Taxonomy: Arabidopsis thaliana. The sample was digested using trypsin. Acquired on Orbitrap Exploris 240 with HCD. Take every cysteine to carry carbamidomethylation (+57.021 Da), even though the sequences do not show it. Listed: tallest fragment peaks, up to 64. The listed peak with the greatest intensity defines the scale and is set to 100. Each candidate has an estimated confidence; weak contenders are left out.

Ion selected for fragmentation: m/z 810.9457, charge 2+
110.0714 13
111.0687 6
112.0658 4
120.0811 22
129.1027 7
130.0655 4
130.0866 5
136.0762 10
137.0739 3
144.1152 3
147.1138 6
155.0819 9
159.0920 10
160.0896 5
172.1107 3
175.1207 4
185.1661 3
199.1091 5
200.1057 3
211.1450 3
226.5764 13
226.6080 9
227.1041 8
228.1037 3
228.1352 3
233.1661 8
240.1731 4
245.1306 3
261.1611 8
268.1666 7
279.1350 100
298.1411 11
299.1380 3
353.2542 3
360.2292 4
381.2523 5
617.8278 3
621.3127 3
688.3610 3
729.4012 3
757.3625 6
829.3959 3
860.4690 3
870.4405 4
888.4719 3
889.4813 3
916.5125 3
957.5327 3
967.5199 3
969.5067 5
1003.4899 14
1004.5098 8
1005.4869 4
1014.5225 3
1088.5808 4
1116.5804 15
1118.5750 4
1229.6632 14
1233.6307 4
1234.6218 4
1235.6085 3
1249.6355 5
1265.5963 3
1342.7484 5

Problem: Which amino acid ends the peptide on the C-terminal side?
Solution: It is tyrosine (Y).

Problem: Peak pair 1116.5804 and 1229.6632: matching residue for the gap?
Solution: gap=113.0828; residue=leucine or isoleucine (L/I); residue mass=113.0841

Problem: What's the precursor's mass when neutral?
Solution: 1619.877 Da, obtained as 2 × (m/z − 1.00728).

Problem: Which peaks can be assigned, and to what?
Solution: 110.0714 -> imm(H), 120.0811 -> imm(F), 136.0762 -> imm(Y), 211.1450 -> internal LP, 233.1661 -> a2, 261.1611 -> b2, 279.1350 -> y2, 360.2292 -> b3, 860.4690 -> a7, 888.4719 -> b7, 889.4813 -> b7 M+1, 1003.4899 -> b8, 1088.5808 -> a9, 1116.5804 -> b9, 1229.6632 -> b10, 1342.7484 -> b11

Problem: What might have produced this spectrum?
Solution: LFVLDYHDLLLPY, probability 99%